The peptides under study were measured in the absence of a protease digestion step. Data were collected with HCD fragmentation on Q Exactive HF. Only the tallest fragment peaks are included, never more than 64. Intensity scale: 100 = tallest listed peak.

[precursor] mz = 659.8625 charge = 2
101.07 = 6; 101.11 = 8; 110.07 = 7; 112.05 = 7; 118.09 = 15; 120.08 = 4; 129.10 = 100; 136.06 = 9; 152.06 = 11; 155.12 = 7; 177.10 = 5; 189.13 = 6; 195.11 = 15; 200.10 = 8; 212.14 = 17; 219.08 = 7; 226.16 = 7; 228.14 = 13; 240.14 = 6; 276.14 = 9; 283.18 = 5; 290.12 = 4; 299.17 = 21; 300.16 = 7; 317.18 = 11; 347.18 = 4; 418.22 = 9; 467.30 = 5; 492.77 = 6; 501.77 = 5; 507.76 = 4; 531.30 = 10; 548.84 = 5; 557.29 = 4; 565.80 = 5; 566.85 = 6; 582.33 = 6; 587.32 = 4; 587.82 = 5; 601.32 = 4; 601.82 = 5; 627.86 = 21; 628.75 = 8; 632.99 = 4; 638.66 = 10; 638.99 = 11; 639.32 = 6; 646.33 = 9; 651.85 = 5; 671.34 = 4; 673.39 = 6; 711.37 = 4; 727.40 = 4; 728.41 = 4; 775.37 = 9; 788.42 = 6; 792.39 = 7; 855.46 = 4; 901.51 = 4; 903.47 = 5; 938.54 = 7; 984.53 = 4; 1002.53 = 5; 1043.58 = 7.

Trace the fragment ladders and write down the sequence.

The neutral mass calculated from the precursor m/z 659.8625 and charge 2+ is 1317.710 Da.

y series, read from the C-terminus, starting from water plus a proton (19.018):
y1 118.09: +99.07 = V
y2 189.13: +71.04 = A
y3 317.18: +128.05 = Q
y 673.39: +356.21 = a gap that this step does not resolve
y 788.42: +115.03 = D
y 901.51: +113.09 = L/I
y 1043.58: +142.07 = a mass that would fit A + A
Gap between the last y ion and the whole peptide (MH+): 275.14 = tentatively F + Q, or K + M(+15.99), order unknown

The b ions, taken from the N-terminus, build up from a proton (1.007):
b2 276.14: +275.13 = tentatively F + Q, or K + M(+15.99), order unknown
b3 347.18: +71.04 = A
b4 418.22: +71.04 = A
b5 531.30: +113.08 = L/I
b6 646.33: +115.03 = D
b7 775.37: +129.04 = E
b8 903.47: +128.10 = K
b9 1002.53: +99.06 = V
Last b -> MH+ - H2O (whole peptide): 298.18 = a gap that this step does not resolve

From these steps alone: (275.13 Da)AALDEKVQAV. Any L could be I.

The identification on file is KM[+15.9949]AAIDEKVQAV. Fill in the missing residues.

Gap 275.13 -> KM[+15.9949] (275.130)
The whole peptide comes to 1317.696 Da, against 1317.710 measured.

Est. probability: 0.99
Fragment assignments: 299.17 is y3-H2O, 627.86 is parent-CH4SO^2, 212.14 is b2-CH4SO, 118.09 is y1, 317.18 is y3, 531.30 is b5, 775.37 is b7, 276.14 is b2, 646.33 is b6, 418.22 is b4, 101.11 is a1, 300.16 is y3-NH3, 938.54 is b9-CH4SO, 1043.58 is y10, 101.07 is imm Q, 492.77 is b9-H2O^2, 788.42 is y7, 673.39 is y6, 582.33 is b6-CH4SO, 189.13 is y2, 467.30 is b5-CH4SO, 565.80 is b10^2, 283.18 is b3-CH4SO, 601.82 is b11^2 M+1, 501.77 is b9^2, 903.47 is b8, 1002.53 is b9, 711.37 is b7-CH4SO, 290.12 is internal M[+15.9949]AA, 901.51 is y8, 984.53 is b9-H2O, 557.29 is b10-NH3^2, 347.18 is b3, 601.32 is b11^2